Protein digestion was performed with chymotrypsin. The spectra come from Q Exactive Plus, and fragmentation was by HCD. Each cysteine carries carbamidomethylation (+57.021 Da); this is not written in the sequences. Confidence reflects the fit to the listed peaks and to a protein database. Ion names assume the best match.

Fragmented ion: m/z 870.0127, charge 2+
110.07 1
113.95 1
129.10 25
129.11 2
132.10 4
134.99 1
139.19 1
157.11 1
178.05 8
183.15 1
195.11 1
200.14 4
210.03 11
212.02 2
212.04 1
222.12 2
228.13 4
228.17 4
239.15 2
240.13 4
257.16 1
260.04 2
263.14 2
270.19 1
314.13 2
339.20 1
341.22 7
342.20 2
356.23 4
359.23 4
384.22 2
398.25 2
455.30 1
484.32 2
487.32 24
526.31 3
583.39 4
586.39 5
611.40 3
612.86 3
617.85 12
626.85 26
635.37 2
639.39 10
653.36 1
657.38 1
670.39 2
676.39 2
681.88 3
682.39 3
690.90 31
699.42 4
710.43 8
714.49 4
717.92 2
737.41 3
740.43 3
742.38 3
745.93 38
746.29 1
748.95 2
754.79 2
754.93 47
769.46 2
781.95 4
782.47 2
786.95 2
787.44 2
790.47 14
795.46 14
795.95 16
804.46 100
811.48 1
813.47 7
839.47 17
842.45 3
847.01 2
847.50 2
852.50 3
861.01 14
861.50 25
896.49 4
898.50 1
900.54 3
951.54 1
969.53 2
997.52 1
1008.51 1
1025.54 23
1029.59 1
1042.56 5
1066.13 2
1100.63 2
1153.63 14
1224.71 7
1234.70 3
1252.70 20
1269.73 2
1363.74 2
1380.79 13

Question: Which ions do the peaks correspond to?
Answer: {"132.10": "y1", "359.23": "y3", "487.32": "y4", "586.39": "y5", "714.49": "y6", "900.54": "y8", "1029.59": "y9", "1100.63": "y10", "270.19": "b2", "398.25": "b3", "526.31": "b4", "639.39": "b5", "710.43": "b6", "839.47": "b7", "896.49": "b8", "1025.54": "b9", "1153.63": "b10", "1252.70": "b11", "626.85": "b11²⁺", "1380.79": "b12", "690.90": "b12²⁺", "754.93": "b13²⁺", "804.46": "b14²⁺", "341.22": "y3-H2O", "342.20": "y3-NH3", "1008.51": "b9-NH3", "1234.70": "b11-H2O", "617.85": "b11-H2O²⁺", "682.39": "b12-NH3²⁺", "745.93": "b13-H2O²⁺", "795.46": "b14-H2O²⁺", "795.95": "b14-NH3²⁺", "611.40": "a5", "811.48": "a7", "1224.71": "a11", "861.01": "precursor-H2O²⁺", "861.50": "precursor-NH3²⁺", "200.14": "internal QV-CO", "228.13": "internal QV", "228.17": "internal KV", "356.23": "internal VKQ", "455.30": "internal VKQV", "484.32": "internal KVKQ"}

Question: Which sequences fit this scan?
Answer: RIQQIAEGEKVKQVL, 99%

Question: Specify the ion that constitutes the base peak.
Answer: m/z 804.46 is b14²⁺: the first 14 residues (RIQQIAEGEKVKQV), charge 2+.

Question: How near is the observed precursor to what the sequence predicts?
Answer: The m/z calculates to 870.0123, so the error is +0.4 ppm.